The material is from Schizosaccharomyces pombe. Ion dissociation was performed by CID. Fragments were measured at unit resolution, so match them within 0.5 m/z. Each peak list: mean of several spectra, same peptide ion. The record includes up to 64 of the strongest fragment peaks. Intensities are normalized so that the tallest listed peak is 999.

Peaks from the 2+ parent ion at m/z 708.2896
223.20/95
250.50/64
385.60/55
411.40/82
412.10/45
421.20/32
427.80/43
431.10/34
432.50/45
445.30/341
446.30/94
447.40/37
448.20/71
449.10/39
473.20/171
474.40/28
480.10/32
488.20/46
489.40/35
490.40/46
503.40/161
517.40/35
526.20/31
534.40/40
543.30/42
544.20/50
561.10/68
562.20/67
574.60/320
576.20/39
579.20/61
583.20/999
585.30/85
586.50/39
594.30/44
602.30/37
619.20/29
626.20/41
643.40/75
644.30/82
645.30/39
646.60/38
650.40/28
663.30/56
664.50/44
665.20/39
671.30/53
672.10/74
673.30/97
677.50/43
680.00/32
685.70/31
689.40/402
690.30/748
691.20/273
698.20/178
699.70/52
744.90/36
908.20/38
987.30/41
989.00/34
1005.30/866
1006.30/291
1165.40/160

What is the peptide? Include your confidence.
SYC(+57.02)PYC(+57.02)HATEK, 99%

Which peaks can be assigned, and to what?
448.20 -> y4 | 585.30 -> y5 | 1005.30 -> y8 | 503.40 -> y8++ | 1165.40 -> y9 | 583.20 -> y9++ | 671.30 -> b5 | 431.10 -> y4-NH3 | 223.20 -> a2 | 480.10 -> a4 | 1006.30 -> y8 isotope

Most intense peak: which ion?
The m/z 583.20 peak is y9++, meaning the last 9 residues (CPYCHATEK), charge 2+.

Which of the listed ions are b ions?
b5.

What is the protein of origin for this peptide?
Glutaredoxin-1 (grx1, O36032), residues 23 to 33.

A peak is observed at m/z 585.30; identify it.
Peak at m/z 585.30, assigned y5: the last 5 residues (HATEK), charge 1+.